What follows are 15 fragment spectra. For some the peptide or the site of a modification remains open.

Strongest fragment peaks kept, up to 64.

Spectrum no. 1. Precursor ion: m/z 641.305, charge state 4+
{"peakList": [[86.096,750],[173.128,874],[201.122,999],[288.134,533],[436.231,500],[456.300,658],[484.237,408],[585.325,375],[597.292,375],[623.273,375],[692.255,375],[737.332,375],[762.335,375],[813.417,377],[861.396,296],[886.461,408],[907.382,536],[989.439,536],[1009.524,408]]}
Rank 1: unassigned

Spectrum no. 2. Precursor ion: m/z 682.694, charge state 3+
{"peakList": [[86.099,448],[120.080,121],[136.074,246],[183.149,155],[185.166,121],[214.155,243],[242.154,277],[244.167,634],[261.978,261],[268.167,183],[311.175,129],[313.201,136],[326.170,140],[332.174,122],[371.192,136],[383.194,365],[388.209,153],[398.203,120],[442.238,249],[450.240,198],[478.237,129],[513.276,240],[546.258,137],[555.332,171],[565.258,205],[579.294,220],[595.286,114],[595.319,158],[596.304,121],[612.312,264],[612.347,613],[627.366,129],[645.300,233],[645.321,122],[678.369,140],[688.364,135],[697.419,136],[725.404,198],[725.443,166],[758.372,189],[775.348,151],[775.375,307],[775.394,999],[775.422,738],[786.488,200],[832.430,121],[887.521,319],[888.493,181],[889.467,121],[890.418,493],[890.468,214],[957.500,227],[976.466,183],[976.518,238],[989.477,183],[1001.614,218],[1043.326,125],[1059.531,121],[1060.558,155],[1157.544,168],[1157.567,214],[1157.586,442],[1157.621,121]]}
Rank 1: none found

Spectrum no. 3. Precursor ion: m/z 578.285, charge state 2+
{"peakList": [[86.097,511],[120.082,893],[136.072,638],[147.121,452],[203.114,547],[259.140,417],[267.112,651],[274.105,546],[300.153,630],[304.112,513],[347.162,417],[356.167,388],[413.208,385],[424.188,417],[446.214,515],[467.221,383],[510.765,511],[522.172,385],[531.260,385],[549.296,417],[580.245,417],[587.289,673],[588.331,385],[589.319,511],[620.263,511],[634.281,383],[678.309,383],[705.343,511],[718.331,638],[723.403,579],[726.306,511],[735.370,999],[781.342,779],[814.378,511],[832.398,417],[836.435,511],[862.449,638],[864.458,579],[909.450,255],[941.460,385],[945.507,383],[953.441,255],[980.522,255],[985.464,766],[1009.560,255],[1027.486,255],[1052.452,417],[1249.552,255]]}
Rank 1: unassigned

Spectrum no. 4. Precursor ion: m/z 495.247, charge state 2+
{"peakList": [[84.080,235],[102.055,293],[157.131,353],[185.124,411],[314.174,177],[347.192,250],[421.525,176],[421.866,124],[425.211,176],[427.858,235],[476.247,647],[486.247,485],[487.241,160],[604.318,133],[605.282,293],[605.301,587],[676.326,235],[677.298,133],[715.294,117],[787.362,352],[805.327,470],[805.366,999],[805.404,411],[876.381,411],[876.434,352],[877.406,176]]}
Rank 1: LAEAEETAR - 0.90
Backbone bonds with an ion: 4 of 8
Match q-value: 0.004
From protein: Cell cycle and apoptosis regulator protein 2 (CCAR2, Q8N163)
Position in protein: 868-876
Organism: Homo sapiens
Interpreted peaks:
m/z 476.247: y4
m/z 605.282: y5
m/z 676.326: y6
m/z 805.366: y7
m/z 314.174: b3
m/z 787.362: y7-H2O
m/z 157.131: a2
m/z 486.247: precursor-H2O^2+
m/z 102.055: Imm-E

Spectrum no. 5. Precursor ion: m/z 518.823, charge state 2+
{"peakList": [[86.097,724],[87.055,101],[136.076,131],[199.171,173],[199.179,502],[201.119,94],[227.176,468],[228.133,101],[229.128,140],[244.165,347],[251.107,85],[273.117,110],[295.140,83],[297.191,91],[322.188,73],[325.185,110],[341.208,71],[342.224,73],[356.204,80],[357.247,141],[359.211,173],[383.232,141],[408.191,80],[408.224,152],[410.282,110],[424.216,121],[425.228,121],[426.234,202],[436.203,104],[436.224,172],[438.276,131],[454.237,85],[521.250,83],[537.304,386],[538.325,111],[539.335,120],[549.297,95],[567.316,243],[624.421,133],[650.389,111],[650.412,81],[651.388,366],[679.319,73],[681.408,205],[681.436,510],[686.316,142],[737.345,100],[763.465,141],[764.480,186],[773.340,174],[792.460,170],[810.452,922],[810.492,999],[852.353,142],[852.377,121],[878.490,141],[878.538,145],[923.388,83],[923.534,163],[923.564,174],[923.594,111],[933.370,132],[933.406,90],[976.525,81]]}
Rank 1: ILEGGPILPK - 0.75
Interpreted peaks:
m/z 244.165: y2
m/z 357.247: y3
m/z 681.436: y7
m/z 923.564: y9
m/z 227.176: b2
m/z 567.316: b6
m/z 792.460: y8-H2O
m/z 549.297: b6-H2O
m/z 199.179: a2
m/z 86.097: Imm-L/I

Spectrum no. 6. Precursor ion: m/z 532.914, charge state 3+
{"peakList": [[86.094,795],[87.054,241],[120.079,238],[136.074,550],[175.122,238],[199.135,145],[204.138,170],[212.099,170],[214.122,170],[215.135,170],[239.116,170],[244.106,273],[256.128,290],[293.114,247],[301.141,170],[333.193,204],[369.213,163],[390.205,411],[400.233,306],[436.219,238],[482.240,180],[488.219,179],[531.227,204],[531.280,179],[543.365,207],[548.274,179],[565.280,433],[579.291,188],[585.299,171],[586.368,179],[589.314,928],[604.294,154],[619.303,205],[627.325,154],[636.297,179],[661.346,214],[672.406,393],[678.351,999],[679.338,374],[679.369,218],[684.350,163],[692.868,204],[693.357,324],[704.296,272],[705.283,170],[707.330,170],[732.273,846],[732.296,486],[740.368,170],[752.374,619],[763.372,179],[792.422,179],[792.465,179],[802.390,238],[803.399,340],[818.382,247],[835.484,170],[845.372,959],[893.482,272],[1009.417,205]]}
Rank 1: DSERDELYAQWGK - 0.55
Interpreted peaks:
m/z 204.138: y2
m/z 589.314: y5
m/z 752.374: y6
m/z 488.219: b4
m/z 732.273: b6
m/z 845.372: b7
m/z 293.114: b5-H2O^2+
m/z 531.227: b9-H2O^2+
m/z 704.296: a6
m/z 86.094: Imm-L/I
m/z 136.074: Imm-Y

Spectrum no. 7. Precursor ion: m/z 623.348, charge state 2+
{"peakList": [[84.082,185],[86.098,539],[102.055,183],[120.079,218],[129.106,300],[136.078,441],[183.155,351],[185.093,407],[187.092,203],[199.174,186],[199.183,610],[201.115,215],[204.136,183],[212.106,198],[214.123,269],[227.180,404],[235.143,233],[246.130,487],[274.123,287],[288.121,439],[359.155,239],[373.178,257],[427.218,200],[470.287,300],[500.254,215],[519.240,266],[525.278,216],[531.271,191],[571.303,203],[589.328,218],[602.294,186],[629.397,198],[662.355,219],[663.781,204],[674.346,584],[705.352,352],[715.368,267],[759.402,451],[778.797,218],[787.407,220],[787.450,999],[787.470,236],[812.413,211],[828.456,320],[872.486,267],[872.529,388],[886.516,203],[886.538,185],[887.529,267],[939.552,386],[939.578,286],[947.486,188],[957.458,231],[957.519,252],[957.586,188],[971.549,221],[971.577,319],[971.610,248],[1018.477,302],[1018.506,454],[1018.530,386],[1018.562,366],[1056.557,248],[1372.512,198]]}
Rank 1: no reliable match

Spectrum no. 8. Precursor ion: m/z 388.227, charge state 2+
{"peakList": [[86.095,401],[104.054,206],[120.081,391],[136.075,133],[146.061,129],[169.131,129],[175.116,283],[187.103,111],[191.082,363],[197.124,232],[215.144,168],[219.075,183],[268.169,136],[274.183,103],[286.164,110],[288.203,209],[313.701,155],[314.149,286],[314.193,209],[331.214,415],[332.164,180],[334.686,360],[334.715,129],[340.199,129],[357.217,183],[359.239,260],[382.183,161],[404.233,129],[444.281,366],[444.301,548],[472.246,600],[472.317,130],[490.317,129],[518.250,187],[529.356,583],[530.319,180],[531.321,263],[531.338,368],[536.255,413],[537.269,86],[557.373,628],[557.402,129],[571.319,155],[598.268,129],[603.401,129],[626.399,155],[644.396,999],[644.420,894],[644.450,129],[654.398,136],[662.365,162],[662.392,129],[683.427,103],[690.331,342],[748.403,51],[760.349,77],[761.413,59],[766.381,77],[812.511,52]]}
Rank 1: MSILGVR - 0.90
Backbone bonds with an ion: 6 of 6
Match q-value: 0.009
From protein: DNA repair protein RAD50 (RAD50, Q92878)
Position in protein: 7-13
Organism: Homo sapiens
Interpreted peaks:
m/z 175.116: y1
m/z 274.183: y2
m/z 331.214: y3
m/z 444.301: y4
m/z 557.373: y5
m/z 644.420: y6
m/z 332.164: b3
m/z 626.399: y6-H2O
m/z 313.701: y6-H2O^2+
m/z 314.193: y6-NH3^2+
m/z 314.149: b3-H2O
m/z 191.082: a2
m/z 86.095: Imm-L/I
m/z 104.054: Imm-M

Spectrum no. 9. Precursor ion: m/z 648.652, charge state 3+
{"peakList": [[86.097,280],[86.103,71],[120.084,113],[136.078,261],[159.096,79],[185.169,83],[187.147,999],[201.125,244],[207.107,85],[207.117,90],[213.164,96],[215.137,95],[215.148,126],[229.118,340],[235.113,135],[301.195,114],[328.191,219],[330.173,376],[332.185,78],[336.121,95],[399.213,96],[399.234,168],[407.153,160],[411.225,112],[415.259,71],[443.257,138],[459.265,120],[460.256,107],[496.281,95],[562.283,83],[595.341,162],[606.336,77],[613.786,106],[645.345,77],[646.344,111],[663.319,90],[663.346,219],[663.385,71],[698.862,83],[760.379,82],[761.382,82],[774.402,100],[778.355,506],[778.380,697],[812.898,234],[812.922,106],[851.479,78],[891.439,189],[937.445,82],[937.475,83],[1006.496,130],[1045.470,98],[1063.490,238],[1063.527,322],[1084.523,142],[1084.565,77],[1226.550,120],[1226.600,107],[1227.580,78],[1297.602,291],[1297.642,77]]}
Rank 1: none found

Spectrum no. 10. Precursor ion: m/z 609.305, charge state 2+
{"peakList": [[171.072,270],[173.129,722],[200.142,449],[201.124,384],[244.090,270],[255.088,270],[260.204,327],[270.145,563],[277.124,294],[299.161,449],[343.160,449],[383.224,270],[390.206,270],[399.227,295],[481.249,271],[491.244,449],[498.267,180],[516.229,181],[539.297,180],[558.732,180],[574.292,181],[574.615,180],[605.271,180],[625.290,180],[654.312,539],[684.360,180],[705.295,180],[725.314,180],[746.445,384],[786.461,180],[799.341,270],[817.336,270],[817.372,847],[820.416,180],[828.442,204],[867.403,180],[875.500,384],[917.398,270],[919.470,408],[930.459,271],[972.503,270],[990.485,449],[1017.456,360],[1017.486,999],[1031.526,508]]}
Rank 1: no reliable match

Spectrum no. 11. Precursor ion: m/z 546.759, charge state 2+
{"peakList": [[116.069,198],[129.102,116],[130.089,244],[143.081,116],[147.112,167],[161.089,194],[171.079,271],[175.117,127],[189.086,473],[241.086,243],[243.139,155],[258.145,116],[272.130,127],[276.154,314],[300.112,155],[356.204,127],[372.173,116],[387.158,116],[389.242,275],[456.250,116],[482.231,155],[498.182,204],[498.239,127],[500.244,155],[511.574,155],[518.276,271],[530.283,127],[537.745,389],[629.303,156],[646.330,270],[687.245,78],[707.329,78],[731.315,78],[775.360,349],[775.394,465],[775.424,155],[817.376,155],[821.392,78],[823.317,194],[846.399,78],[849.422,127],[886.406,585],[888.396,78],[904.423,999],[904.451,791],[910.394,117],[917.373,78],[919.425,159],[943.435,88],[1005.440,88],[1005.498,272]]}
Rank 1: STEEQELEK - 0.98
Backbone bonds with an ion: 7 of 8
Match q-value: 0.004
From protein: Targeting protein for Xklp2 (TPX2, Q9ULW0)
Position in protein: 209-217
Organism: Homo sapiens
Interpreted peaks:
m/z 147.112: y1
m/z 276.154: y2
m/z 389.242: y3
m/z 518.276: y4
m/z 646.330: y5
m/z 775.394: y6
m/z 904.423: y7
m/z 189.086: b2
m/z 129.102: y1-H2O
m/z 258.145: y2-H2O
m/z 629.303: y5-NH3
m/z 886.406: y7-H2O
m/z 171.079: b2-H2O
m/z 687.245: b6-NH3
m/z 161.089: a2
m/z 537.745: precursor-H2O^2+
m/z 372.173: int(ELE)

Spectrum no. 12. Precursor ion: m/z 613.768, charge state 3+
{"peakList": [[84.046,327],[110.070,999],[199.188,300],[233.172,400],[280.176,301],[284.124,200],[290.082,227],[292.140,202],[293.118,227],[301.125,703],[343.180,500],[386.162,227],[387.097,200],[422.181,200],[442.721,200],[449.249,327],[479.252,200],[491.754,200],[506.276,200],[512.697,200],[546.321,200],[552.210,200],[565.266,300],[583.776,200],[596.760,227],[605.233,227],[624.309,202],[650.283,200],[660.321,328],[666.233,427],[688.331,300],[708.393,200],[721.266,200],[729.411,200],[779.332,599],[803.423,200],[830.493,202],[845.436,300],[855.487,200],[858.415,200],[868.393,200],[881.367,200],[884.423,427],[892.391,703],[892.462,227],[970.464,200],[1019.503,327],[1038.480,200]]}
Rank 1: unassigned

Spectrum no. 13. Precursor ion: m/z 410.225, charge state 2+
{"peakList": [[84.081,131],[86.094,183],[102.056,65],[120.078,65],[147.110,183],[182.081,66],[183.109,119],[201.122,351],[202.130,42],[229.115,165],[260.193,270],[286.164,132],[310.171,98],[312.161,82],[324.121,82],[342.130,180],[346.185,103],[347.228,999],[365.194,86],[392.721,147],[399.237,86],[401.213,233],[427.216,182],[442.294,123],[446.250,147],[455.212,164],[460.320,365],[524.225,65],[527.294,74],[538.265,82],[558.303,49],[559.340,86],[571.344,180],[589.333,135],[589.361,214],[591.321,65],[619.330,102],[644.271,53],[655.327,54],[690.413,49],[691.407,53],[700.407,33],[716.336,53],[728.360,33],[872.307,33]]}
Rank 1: ETEISLK - 0.90
Backbone bonds with an ion: 6 of 6
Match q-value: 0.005
Interpreted peaks:
m/z 147.110: y1
m/z 260.193: y2
m/z 347.228: y3
m/z 460.320: y4
m/z 589.361: y5
m/z 690.413: y6
m/z 442.294: y4-H2O
m/z 571.344: y5-H2O
m/z 342.130: b3-H2O
m/z 455.212: b4-H2O
m/z 655.327: b6-H2O
m/z 102.056: a1
m/z 201.122: int(IS)
m/z 84.081: Imm-K-NH3
m/z 86.094: Imm-L/I

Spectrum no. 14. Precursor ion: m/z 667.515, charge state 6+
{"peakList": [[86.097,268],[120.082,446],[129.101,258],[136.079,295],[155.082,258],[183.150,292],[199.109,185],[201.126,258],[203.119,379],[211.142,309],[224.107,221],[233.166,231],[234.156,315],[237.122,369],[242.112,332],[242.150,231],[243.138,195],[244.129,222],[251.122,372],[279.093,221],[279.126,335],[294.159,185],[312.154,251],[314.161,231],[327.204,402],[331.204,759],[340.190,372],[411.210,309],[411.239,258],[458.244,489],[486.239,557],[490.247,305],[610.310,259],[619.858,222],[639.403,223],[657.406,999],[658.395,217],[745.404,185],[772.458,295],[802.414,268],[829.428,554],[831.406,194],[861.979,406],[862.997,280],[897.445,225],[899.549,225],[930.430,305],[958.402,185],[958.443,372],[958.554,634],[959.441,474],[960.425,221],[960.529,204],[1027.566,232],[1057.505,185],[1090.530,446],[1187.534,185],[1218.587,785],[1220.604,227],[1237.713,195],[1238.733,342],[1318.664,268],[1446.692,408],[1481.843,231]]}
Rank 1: no reliable match

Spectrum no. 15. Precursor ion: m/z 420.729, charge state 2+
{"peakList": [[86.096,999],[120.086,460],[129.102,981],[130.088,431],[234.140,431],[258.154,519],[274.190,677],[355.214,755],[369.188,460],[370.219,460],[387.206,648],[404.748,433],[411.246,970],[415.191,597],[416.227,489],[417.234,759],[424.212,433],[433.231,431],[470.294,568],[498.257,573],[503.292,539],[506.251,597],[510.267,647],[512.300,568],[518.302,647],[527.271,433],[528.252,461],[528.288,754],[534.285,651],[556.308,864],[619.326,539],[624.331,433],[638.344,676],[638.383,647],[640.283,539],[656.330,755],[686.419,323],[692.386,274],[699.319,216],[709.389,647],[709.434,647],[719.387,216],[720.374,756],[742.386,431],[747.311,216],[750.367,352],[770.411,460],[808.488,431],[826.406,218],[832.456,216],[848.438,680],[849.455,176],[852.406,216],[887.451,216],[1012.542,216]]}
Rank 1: no peptide assigned

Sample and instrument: The sample was sourced from Homo sapiens. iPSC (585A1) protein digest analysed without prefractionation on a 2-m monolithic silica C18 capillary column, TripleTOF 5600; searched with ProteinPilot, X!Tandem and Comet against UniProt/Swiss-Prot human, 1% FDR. Peptides were produced with trypsin as the protease. MS instrument: TripleTOF 5600.